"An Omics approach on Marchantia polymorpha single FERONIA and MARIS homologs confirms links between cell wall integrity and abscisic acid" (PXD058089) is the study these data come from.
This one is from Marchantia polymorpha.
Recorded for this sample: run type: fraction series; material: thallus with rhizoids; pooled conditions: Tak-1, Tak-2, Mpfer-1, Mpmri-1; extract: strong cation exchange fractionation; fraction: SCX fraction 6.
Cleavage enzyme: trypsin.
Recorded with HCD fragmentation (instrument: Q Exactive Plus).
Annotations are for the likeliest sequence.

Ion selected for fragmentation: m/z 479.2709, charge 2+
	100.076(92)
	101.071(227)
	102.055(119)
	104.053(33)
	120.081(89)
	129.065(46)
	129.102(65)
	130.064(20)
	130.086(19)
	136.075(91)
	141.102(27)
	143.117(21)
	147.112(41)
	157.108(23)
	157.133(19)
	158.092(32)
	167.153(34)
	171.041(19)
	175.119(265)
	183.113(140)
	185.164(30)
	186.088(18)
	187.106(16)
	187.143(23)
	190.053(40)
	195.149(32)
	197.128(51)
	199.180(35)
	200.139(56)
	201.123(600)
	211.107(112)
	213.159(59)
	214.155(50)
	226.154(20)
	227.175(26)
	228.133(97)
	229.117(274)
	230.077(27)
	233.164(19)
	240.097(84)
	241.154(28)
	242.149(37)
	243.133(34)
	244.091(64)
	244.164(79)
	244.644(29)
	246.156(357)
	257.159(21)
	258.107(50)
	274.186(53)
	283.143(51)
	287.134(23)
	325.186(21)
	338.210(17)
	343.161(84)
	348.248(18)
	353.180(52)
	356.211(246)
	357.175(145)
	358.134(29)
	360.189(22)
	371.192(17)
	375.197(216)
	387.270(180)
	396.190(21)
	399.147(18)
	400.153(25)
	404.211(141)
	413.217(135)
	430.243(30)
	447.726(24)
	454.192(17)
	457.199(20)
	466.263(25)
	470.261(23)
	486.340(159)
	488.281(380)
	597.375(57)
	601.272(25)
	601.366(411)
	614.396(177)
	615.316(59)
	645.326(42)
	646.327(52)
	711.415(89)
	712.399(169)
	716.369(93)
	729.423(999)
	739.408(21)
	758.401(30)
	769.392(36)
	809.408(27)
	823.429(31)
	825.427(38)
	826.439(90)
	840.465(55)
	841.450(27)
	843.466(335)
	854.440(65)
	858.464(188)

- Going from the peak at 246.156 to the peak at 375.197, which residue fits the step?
  The spacing of 129.041 matches glutamate (E), whose residue mass is 129.043.

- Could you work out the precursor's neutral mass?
  956.527 Da = 2 × (m/z − 1.00728).

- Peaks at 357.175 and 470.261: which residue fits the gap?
  The two peaks differ by 113.086; this matches leucine or isoleucine (L/I), residue mass 113.084.

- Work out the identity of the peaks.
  {"y_6": 729.423, "a_2": 201.123, "y_5": 601.366, "y_4": 488.281, "y_2": 246.156, "b_2": 229.117, "y_1": 175.119, "y_6-H2O++": 356.211, "Imm-Q": 101.071, "y_3": 375.197, "y_7": 858.464, "b_3": 357.175, "Imm-E": 102.055, "b_2-H2O": 211.107, "y_6-H2O": 711.415, "internal EQ-H2O": 240.097, "internal EQL-H2O": 353.180, "internal EQ": 258.107, "internal QL-CO": 214.155, "internal QL": 242.149, "internal LL-CO": 199.180, "internal LE": 243.133, "y_1-NH3": 158.092, "y_4++": 244.644, "internal LL": 227.175, "b_4": 470.261, "y_1-H2O": 157.108, "internal EQL": 371.192}

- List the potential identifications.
  VEQLLEAR (confident, 99%)